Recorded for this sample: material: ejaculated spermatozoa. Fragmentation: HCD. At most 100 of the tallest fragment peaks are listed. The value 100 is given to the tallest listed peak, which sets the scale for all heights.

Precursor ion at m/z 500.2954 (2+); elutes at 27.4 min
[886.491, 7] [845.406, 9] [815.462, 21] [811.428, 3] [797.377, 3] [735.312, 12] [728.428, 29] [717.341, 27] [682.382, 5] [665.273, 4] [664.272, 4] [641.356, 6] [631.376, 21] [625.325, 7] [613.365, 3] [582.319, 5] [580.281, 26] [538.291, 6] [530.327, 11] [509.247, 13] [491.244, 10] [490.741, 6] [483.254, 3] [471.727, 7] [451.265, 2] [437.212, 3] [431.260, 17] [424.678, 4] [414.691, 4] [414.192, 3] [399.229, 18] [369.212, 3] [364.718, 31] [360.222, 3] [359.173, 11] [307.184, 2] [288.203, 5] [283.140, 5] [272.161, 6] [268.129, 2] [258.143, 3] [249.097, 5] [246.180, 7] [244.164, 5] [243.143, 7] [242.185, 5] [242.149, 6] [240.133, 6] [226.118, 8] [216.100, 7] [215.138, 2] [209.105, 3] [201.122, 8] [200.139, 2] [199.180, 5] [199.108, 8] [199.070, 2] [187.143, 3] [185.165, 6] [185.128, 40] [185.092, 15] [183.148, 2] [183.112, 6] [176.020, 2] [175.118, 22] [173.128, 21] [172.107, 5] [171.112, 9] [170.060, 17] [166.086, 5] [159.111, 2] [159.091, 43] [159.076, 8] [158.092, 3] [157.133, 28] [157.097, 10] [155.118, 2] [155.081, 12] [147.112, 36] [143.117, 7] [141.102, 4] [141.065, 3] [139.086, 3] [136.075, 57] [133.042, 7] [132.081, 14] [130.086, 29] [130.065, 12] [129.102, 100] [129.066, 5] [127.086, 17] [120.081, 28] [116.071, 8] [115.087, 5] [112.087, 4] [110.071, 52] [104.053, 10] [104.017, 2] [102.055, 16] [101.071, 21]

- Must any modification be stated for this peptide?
  No, none.

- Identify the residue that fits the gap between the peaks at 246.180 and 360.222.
  A residue mass of 114.043, that of asparagine (N), matches the observed gap of 114.042.

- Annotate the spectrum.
  - 129.10: y1-H2O
- 130.09: y1-NH3
- 147.11: y1
- 157.13: a2
- 185.13: b2
- 244.16: a3
- 246.18: y2
- 272.16: b3
- 307.18: y6-H2O^2
- 360.22: y3
- 364.72: y7^2
- 369.21: b4
- 399.23: y8-H2O^2
- 431.26: y4
- 483.25: internal PTVAN
- 530.33: y5
- 582.32: internal PTVANV
- 613.37: y6-H2O
- 631.38: y6
- 728.43: y7
- 815.46: y8
- 886.49: y9

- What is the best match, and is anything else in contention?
  1. LASPTVANVK: 99%

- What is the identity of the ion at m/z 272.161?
  Ion: b3. m/z: 272.161. Corresponds to the first 3 residues (LAS), charge 1+.